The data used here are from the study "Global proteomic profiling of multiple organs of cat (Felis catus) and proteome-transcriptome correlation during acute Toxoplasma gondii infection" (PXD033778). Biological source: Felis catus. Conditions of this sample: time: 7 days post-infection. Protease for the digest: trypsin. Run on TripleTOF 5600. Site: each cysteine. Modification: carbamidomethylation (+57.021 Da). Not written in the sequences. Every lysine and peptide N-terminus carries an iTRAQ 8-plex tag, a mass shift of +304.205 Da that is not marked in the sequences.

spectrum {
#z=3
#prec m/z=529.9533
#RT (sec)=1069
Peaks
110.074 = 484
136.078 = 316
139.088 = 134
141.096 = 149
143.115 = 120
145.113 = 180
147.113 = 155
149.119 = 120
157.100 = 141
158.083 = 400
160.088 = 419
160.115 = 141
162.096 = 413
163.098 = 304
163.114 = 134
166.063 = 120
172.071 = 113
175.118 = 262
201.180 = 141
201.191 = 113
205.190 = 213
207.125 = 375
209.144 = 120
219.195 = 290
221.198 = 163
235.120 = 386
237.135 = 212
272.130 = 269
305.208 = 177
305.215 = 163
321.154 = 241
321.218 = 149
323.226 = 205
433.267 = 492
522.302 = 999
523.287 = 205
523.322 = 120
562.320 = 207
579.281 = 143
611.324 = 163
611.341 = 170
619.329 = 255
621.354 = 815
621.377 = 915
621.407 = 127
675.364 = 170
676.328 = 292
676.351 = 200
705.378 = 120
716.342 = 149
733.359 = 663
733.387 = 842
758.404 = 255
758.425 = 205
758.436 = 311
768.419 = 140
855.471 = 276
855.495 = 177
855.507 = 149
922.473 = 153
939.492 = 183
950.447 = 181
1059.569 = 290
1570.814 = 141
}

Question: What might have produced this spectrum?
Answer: QEGNPHVALYR
Confidence in the match: near certain

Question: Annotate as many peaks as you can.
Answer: 175.118 y1; 522.302 y4; 621.377 y5; 758.425 y6; 855.495 y7; 433.267 b1; 562.320 b2; 619.329 b3; 733.387 b4; 321.154 y2-NH3; 716.342 b4-NH3; 950.447 b6-NH3; 705.378 a4; 110.074 imm(H); 136.078 imm(Y)

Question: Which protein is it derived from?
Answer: Hypoxia up-regulated protein 1 (HYOU1, A0ABI7ZPE1), residues 107 to 117.